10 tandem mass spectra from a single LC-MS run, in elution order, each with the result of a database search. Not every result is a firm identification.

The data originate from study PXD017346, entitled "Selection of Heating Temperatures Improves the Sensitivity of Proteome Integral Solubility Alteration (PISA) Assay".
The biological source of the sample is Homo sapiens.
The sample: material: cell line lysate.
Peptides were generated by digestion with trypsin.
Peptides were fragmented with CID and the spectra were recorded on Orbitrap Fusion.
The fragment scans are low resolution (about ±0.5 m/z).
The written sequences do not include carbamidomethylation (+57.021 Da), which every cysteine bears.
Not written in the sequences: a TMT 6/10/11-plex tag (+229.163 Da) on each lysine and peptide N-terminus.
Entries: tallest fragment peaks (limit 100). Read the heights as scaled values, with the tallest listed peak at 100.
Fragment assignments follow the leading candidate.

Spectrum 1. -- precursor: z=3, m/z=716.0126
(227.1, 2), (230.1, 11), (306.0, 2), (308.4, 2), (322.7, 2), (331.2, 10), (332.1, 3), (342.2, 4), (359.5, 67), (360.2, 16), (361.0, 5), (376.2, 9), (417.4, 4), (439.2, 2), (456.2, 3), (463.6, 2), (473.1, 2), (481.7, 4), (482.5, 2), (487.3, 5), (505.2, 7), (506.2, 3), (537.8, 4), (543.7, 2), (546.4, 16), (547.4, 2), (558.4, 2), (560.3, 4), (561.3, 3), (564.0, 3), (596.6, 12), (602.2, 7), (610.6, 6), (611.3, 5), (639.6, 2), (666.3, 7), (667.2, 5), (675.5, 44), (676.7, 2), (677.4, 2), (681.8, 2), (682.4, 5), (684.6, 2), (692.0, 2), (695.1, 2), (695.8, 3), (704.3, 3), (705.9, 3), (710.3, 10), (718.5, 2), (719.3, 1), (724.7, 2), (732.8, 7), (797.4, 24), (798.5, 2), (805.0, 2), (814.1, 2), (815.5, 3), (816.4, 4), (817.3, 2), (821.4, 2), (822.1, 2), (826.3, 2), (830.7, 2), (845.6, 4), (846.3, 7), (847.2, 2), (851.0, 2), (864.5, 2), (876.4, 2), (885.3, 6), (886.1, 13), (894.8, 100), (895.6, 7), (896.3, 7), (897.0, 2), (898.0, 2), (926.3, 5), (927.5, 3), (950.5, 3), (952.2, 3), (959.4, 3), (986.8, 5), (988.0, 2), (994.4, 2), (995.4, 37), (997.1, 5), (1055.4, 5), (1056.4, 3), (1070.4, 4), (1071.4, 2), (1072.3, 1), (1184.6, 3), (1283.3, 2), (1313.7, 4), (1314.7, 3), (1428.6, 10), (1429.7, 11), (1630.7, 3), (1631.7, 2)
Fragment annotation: [(331.2, "a1 or y3^2"), (376.2, "y1"), (456.2, "b2"), (487.3, "y2-18"), (505.2, "y2"), (506.2, "y2 isotope"), (546.4, "y7^2"), (596.6, "y13^3"), (675.5, "y9^2"), (682.4, "b4"), (710.3, "prec-18^3"), (718.5, "y4"), (732.8, "y10^2"), (797.4, "b5 or y11^2"), (815.5, "y5-18"), (886.1, "b13^2"), (894.8, "y13^2"), (926.3, "b6"), (927.5, "b6 isotope"), (1055.4, "b7"), (1056.4, "b7 isotope"), (1184.6, "b8"), (1313.7, "b9"), (1314.7, "b9 isotope"), (1428.6, "b10"), (1429.7, "b10 isotope")]
First choice: EPPEDEEEEDGREK
P(correct): 99%
Runners-up: none
PTMs: only the fixed ones; Formula: C83[13C]8H142N20[15N]2O37; Error: +2.1 ppm; Cleavages seen: 11 of 13; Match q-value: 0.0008

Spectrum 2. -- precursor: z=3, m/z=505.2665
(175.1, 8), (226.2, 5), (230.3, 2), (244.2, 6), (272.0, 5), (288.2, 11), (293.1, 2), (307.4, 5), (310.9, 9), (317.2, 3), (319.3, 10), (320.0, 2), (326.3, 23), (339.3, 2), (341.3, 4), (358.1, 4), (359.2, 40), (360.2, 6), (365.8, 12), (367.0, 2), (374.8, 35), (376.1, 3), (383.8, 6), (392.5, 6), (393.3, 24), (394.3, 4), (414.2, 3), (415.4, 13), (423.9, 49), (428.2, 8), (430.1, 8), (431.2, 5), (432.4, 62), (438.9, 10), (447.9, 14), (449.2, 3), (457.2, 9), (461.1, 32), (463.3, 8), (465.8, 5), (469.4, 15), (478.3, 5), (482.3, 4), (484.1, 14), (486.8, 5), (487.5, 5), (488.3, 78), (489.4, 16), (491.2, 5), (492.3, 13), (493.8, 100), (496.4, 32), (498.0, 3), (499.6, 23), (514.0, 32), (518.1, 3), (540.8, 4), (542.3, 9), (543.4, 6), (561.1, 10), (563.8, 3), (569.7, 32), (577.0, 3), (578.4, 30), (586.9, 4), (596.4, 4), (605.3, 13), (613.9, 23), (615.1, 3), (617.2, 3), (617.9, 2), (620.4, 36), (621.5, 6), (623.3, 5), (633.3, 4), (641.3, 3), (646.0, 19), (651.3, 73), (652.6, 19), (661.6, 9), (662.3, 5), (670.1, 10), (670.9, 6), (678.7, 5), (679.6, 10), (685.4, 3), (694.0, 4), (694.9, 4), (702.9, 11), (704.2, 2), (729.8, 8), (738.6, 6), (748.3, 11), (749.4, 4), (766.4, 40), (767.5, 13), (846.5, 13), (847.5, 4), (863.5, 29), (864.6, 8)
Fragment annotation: [(175.1, "y1"), (288.2, "y2"), (326.3, "y5^2"), (341.3, "y3-18"), (359.2, "y3"), (360.2, "y3 isotope"), (383.8, "y6^2"), (393.3, "b1"), (394.3, "b1 isotope"), (432.4, "b5^2"), (438.9, "y7-18^2"), (447.9, "y7^2"), (478.3, "a2"), (488.3, "y4"), (489.4, "y4 isotope"), (499.6, "prec-18^3"), (514.0, "b6^2"), (578.4, "b7^2"), (613.9, "b8^2"), (620.4, "b3"), (621.5, "b3 isotope"), (651.3, "y5"), (661.6, "b9-18^2"), (766.4, "y6"), (767.5, "y6 isotope"), (863.5, "b5"), (864.6, "b5 isotope")]
First choice: YLNQDYEALR
P(correct): 99%
Runners-up: none
PTMs: only the fixed ones; Formula: C65[13C]4H105N16[15N]O21; Error: +0.1 ppm; Cleavages seen: 8 of 9; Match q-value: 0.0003

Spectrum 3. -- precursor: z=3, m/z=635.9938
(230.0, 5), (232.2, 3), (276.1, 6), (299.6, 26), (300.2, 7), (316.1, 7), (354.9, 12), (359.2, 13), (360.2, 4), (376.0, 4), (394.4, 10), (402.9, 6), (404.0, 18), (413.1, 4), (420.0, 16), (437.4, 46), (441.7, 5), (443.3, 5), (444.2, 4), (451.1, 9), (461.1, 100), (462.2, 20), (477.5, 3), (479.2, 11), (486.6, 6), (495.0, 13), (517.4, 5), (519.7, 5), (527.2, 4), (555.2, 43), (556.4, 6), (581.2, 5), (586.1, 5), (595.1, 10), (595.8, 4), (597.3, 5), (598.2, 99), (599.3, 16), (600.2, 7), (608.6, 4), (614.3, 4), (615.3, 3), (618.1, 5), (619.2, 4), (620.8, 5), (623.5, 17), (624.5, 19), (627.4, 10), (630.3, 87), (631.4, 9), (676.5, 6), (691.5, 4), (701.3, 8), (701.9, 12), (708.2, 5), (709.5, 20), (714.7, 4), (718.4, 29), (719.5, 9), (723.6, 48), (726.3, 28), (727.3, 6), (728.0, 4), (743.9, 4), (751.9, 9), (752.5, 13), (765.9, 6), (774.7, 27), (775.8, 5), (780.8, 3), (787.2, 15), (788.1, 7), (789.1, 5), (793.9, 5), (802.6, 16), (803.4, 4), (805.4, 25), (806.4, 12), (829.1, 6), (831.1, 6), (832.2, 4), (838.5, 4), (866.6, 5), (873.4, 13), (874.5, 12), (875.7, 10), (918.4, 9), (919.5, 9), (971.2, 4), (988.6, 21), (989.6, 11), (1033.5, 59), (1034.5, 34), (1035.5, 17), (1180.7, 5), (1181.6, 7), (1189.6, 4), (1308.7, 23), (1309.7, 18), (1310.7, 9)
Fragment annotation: [(232.2, "y2"), (299.6, "y6^2"), (359.2, "b1"), (360.2, "b1 isotope"), (437.4, "y8^2"), (461.1, "y5"), (462.2, "y5 isotope"), (495.0, "y9^2"), (527.2, "a3"), (555.2, "b3"), (556.4, "b3 isotope"), (581.2, "y6-17"), (595.1, "y11^2"), (598.2, "y6"), (599.3, "y6 isotope"), (630.3, "prec-18^3"), (676.5, "y12^2"), (718.4, "b4"), (719.5, "b4 isotope"), (723.6, "b10^2"), (726.3, "y7"), (727.3, "y7 isotope"), (751.9, "b11^2"), (774.7, "y14^2"), (802.6, "b12^2"), (805.4, "b5"), (806.4, "b5 isotope"), (873.4, "y8"), (918.4, "b6"), (1033.5, "b7"), (1034.5, "b7 isotope"), (1180.7, "b8"), (1308.7, "b9"), (1309.7, "b9 isotope")]
First choice: EPVYSLDFQHGTAGR
P(correct): 99%
Runners-up: none
PTMs: only the fixed ones; Formula: C82[13C]4H129N22[15N]O26; Error: +0.6 ppm; Cleavages seen: 12 of 14; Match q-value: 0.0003

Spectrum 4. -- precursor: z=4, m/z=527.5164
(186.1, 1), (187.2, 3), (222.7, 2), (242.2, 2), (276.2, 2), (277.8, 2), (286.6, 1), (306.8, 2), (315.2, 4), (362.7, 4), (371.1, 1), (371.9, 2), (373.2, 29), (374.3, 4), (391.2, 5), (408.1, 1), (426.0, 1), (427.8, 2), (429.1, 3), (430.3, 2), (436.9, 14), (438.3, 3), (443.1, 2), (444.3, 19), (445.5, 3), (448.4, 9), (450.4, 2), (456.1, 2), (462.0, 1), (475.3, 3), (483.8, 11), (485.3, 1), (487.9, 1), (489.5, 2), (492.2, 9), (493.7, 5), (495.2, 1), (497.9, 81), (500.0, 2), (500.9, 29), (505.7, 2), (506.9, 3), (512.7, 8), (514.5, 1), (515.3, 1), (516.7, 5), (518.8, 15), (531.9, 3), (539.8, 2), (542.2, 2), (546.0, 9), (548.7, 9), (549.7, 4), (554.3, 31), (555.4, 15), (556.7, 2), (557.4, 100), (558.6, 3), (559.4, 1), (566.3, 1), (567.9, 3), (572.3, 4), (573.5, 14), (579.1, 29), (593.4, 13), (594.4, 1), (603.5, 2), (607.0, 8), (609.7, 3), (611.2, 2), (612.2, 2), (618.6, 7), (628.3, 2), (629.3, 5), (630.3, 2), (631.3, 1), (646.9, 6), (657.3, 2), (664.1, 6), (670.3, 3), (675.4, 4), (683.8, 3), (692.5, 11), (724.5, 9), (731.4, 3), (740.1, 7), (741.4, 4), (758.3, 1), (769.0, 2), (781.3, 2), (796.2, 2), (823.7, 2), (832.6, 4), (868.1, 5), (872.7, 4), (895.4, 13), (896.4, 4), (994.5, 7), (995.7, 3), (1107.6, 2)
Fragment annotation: [(187.2, "y3^2"), (222.7, "y4^2"), (315.2, "y6^2"), (373.2, "y3"), (374.3, "y3 isotope"), (436.9, "y9^2"), (444.3, "y4"), (445.5, "y4 isotope"), (448.4, "b6^2"), (497.9, "b7^2"), (500.9, "y10^2"), (554.3, "y5-18 or b8^2"), (557.4, "y11^2"), (572.3, "y5"), (593.4, "b3"), (594.4, "b3 isotope"), (607.0, "y12^2"), (646.9, "b10^2"), (664.1, "y13^2"), (675.4, "b11^2"), (692.5, "y14^2"), (724.5, "b4"), (740.1, "b12^2"), (741.4, "y7-17"), (781.3, "b5"), (832.6, "b14^2"), (868.1, "b15^2"), (895.4, "b6"), (896.4, "b6 isotope"), (994.5, "b7"), (995.7, "b7 isotope")]
First choice: EAYMGNVLQGGEGQAPTR
P(correct): 99%
Runners-up: none
PTMs: only the fixed ones; Formula: C86[13C]4H144N25[15N]O30S; Error: -0.1 ppm; Cleavages seen: 13 of 17; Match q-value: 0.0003

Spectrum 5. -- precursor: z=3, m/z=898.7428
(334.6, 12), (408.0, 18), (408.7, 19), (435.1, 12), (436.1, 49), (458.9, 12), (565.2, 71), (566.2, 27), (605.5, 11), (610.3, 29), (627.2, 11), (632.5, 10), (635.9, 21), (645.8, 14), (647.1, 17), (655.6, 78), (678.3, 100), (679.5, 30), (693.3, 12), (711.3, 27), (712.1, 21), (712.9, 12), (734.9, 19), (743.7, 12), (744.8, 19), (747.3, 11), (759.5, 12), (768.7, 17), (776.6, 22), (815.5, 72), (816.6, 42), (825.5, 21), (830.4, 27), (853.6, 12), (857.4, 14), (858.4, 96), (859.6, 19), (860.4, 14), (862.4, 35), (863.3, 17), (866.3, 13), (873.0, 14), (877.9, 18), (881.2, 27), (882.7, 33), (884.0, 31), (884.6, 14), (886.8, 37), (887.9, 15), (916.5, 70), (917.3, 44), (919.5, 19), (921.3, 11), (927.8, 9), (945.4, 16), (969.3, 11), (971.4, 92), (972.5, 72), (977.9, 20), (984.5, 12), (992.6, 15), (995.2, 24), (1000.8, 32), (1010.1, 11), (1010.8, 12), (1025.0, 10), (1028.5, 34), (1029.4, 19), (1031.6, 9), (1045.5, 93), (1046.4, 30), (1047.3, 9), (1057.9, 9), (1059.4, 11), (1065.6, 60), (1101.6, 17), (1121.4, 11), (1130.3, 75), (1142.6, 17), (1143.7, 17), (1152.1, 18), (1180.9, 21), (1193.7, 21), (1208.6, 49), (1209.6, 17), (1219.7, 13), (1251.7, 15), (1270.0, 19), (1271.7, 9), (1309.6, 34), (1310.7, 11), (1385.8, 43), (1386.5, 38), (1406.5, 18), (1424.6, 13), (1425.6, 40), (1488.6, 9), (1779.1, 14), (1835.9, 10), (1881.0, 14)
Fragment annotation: [(436.1, "y3"), (458.9, "y7^2"), (565.2, "y4"), (566.2, "y4 isotope"), (610.3, "b3"), (655.6, "y10^2"), (678.3, "y5"), (693.3, "b10^2 or b4-18"), (711.3, "b4"), (712.9, "y11^2"), (734.9, "b11-18^2"), (815.5, "y6"), (816.6, "y6 isotope"), (830.4, "a5"), (858.4, "b5"), (862.4, "y14^2"), (916.5, "y7"), (917.3, "y7 isotope"), (971.4, "b6"), (972.5, "b6 isotope"), (992.6, "y16^2"), (1028.5, "b7"), (1029.4, "b7 isotope"), (1045.5, "y8"), (1046.4, "y8 isotope"), (1065.6, "b16^2"), (1130.3, "b17^2"), (1142.6, "b8"), (1180.9, "b18^2"), (1208.6, "y9"), (1209.6, "y9 isotope"), (1251.7, "b19-18^2"), (1309.6, "y10"), (1310.7, "y10 isotope"), (1385.8, "b10"), (1424.6, "y11")]
First choice: YGCTFIGNQDTYETHLETCR
P(correct): 99%
Runners-up: none
PTMs: only the fixed ones; Formula: C112[13C]4H173N30[15N]O39S2; Error: +0.5 ppm; Cleavages seen: 16 of 19; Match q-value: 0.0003

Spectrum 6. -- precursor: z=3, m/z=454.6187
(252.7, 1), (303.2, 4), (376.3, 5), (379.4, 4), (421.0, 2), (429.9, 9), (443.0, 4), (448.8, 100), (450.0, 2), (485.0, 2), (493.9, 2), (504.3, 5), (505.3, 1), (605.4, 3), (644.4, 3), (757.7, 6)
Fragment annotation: [(303.2, "y3^2"), (376.3, "y1"), (379.4, "b5^2"), (421.0, "b6-18^2"), (429.9, "b6^2"), (448.8, "prec-18^3"), (485.0, "b7-18^2"), (504.3, "y2"), (505.3, "y2 isotope"), (605.4, "y3"), (644.4, "b4")]
First choice: DVSLLTQK
P(correct): 99%
Runners-up: none
PTMs: only the fixed ones; Formula: C55[13C]8H110N12[15N]2O18; Error: +0.8 ppm; Cleavages seen: 4 of 7; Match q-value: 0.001

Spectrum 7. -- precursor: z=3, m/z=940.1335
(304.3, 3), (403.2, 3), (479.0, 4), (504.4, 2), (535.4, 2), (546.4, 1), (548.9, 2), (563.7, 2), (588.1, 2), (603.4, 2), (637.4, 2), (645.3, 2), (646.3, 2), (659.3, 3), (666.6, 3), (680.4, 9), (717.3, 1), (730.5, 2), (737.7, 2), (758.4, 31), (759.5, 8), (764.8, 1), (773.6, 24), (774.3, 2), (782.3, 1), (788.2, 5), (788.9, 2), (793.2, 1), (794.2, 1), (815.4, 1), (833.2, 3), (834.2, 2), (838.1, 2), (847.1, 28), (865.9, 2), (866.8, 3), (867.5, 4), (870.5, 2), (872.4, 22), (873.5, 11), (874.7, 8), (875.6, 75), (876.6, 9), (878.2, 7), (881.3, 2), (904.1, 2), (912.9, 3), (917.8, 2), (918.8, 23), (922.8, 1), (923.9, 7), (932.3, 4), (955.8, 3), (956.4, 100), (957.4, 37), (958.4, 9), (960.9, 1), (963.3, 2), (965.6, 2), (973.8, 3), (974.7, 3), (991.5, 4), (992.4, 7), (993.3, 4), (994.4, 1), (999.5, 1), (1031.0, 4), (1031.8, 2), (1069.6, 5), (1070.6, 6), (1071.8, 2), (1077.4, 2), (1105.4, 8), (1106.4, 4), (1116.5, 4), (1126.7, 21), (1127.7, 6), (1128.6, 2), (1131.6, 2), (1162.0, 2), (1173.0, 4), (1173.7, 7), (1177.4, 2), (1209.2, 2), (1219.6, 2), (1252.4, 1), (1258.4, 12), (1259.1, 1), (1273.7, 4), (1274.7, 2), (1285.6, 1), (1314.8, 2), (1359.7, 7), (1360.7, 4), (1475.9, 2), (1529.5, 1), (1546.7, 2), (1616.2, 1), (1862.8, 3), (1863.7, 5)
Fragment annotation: [(304.3, "y2"), (403.2, "y3"), (563.7, "y11^2"), (637.4, "y12^2"), (645.3, "b4"), (659.3, "y6"), (680.4, "b10^2"), (758.4, "b5"), (759.5, "b5 isotope"), (773.6, "b12^2"), (847.1, "b13^2"), (872.4, "b6"), (873.5, "b6 isotope"), (875.6, "b14^2"), (956.4, "y9"), (957.4, "y9 isotope"), (973.8, "y18^2"), (1031.0, "y19^2"), (1069.6, "y10"), (1116.5, "b8"), (1126.7, "y11"), (1127.7, "y11 isotope"), (1173.0, "b20^2"), (1258.4, "b22^2"), (1273.7, "y12"), (1274.7, "y12 isotope"), (1359.7, "b10"), (1360.7, "b10 isotope"), (1862.8, "b15")]
First choice: GMQVINPM(+15.99)GWDAFGLPAENAAVER
P(correct): 99%
Runners-up: none
PTMs: oxidation on M8; Formula: C121[13C]4H193N32[15N]O37S2; Error: +0.2 ppm; Cleavages seen: 13 of 23; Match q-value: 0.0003

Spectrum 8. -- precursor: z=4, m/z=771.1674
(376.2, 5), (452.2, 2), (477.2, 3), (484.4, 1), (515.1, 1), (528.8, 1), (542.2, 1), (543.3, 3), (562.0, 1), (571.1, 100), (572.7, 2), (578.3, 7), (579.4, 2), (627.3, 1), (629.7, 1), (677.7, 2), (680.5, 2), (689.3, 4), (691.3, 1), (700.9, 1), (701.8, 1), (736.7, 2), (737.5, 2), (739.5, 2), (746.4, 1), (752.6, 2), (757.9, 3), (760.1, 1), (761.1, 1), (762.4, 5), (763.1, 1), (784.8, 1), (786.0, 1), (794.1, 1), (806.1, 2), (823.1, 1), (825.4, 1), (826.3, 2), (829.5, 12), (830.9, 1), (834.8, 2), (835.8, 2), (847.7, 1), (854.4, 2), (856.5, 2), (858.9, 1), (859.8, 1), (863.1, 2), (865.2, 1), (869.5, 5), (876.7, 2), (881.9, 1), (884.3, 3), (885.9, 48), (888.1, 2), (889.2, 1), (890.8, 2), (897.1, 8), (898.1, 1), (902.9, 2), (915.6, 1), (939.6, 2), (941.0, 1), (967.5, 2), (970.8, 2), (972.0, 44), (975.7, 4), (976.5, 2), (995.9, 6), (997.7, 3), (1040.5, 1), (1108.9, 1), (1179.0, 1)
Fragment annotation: [(376.2, "y1"), (477.2, "y2"), (543.3, "b3"), (578.3, "y3"), (579.4, "y3 isotope"), (739.5, "b5"), (854.4, "b6")]
First choice: ISIPVDISDSDM(+15.99)MLNIINSSITTK
P(correct): 65%
Runners-up: ISIPVDISDSDMM(+15.99)LNIINSSITTK (prob. 25%)
Too few site-determining ions to place the modification firmly.

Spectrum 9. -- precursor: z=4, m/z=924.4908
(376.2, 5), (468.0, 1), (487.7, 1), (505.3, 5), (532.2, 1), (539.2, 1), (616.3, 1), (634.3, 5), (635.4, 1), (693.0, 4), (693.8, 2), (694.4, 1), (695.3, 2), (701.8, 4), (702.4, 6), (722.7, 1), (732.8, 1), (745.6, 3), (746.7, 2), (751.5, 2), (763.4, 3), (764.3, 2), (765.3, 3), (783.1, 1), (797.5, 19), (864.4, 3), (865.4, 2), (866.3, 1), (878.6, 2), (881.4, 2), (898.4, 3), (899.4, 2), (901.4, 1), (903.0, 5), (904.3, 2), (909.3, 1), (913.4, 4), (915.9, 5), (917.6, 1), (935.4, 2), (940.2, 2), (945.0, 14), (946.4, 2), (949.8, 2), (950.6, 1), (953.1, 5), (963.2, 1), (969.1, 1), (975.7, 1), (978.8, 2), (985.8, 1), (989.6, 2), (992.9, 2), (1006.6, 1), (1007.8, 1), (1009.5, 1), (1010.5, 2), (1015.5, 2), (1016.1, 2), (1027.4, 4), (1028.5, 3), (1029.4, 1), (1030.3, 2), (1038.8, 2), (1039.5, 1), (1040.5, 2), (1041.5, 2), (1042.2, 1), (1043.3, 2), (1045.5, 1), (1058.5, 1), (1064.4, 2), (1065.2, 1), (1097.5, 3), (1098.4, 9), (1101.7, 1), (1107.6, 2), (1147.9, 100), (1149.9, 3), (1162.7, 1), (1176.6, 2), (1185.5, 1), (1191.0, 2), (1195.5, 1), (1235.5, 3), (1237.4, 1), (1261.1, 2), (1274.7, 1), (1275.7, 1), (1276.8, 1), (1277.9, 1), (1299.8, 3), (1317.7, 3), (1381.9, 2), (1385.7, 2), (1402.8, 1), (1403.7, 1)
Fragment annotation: [(376.2, "y1"), (505.3, "y2"), (634.3, "y3"), (635.4, "y3 isotope"), (701.8, "y10^2"), (763.4, "y4"), (864.4, "y5"), (865.4, "y5 isotope"), (935.4, "y6"), (1097.5, "b14^2"), (1235.5, "b8")]
First choice: WDEYGEIIKPEDFLVPELQATEEEK
P(correct): 99%
Runners-up: none
PTMs: only the fixed ones; Formula: C161[13C]12H263N32[15N]3O53; Error: +1.8 ppm; Cleavages seen: 9 of 24; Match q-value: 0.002

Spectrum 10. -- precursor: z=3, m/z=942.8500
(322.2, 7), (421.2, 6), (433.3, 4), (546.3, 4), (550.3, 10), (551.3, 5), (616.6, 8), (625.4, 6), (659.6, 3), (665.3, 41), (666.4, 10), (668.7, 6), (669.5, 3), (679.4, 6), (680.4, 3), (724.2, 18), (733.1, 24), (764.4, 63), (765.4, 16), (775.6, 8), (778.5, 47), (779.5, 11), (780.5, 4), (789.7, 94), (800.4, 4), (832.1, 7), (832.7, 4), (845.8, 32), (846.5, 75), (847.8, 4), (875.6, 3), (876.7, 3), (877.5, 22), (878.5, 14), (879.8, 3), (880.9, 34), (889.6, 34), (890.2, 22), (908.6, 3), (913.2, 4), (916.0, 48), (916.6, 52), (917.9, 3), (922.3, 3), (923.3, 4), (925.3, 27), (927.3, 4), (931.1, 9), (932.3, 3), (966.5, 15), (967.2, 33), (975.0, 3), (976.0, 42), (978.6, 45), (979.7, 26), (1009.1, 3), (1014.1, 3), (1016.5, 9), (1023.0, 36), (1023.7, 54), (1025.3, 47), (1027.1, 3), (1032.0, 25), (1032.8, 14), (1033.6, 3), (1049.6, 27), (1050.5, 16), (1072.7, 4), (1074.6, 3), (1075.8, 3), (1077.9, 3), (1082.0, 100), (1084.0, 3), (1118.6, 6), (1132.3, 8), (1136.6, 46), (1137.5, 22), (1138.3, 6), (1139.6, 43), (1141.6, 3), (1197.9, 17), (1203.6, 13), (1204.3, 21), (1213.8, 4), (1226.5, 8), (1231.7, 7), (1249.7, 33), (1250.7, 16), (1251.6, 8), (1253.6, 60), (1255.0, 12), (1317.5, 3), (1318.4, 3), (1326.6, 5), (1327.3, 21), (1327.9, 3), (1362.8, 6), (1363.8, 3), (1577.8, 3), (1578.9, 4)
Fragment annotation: [(322.2, "y2"), (421.2, "y3"), (550.3, "y4"), (551.3, "y4 isotope"), (665.3, "y5"), (666.4, "y5 isotope"), (679.4, "b4"), (680.4, "b4 isotope"), (724.2, "b11-18^2"), (733.1, "b11^2"), (764.4, "y6"), (765.4, "y6 isotope"), (778.5, "b5"), (779.5, "b5 isotope"), (789.7, "y14^2 or b12^2"), (845.8, "y15^2 or b13^2"), (875.6, "b6"), (877.5, "y7"), (878.5, "y7 isotope"), (889.6, "b14^2"), (916.0, "b15-18^2"), (925.3, "b15^2"), (966.5, "b16-18^2"), (976.0, "b16^2"), (978.6, "y8"), (979.7, "y8 isotope"), (1025.3, "y18^2"), (1032.0, "b17^2"), (1049.6, "y9"), (1050.5, "y9 isotope"), (1072.7, "b18-18^2"), (1074.6, "y19^2"), (1082.0, "b18^2"), (1136.6, "y10 or b8"), (1139.6, "b19^2"), (1203.6, "b20^2"), (1249.7, "y11 or b9"), (1253.6, "b21^2"), (1362.8, "y12"), (1363.8, "y12 isotope")]
First choice: AQHIVPCTISQLLSATLVDEVFR
P(correct): 99%
Runners-up: none
PTMs: only the fixed ones; Formula: C123[13C]4H209N32[15N]O37S; Error: -1.1 ppm; Cleavages seen: 12 of 22; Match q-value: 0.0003